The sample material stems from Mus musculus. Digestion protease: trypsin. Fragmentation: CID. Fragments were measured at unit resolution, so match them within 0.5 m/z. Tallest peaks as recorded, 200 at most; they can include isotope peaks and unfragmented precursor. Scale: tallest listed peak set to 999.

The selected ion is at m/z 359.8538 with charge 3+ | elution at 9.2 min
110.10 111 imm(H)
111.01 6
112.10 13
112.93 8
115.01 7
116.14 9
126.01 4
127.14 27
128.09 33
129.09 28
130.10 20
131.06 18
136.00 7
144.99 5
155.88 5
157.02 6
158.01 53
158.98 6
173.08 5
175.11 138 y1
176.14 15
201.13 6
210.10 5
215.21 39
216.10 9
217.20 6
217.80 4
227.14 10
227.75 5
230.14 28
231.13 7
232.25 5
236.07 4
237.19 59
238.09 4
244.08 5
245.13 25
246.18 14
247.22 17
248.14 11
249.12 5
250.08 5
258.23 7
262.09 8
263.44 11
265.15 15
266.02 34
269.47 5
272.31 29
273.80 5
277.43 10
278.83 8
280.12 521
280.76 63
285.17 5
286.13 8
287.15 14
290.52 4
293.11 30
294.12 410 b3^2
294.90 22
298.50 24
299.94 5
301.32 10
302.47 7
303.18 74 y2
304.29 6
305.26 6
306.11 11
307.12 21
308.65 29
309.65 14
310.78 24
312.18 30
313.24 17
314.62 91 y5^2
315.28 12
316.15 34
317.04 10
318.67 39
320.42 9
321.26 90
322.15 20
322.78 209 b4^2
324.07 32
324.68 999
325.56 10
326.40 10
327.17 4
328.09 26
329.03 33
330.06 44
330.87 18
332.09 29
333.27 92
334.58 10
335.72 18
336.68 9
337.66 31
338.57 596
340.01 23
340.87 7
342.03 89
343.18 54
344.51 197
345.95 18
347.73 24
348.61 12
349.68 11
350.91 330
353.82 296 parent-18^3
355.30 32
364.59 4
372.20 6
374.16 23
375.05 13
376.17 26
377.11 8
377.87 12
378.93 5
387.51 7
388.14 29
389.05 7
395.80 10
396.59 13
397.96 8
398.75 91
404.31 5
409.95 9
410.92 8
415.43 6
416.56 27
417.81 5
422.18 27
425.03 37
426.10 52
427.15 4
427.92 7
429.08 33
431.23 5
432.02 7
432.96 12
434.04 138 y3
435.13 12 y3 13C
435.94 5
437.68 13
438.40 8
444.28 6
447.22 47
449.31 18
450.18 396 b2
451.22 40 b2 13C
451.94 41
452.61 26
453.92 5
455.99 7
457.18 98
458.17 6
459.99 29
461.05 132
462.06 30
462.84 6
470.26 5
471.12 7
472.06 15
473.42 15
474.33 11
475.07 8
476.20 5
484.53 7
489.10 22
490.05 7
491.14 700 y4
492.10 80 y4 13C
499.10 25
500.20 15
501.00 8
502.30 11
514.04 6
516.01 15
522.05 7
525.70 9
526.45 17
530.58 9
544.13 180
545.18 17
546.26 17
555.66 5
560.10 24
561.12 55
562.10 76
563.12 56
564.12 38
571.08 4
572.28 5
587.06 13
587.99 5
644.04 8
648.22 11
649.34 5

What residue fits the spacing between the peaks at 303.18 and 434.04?
The gap is 130.86, which matches methionine (M), residue mass 131.04.

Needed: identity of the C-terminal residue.
Arginine [R].

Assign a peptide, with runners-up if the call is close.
{"[+229.1629]-GYHGMQR": 0.95}

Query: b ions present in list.
b2, b3 and b4.

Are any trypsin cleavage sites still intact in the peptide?
No.

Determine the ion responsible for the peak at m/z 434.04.
m/z 434.04 corresponds to y3, i.e. the last 3 residues (MQR), charge 1+.

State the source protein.
Pseudouridylate synthase 1 homolog (Pus1, Q9WU56), residues 92 to 98.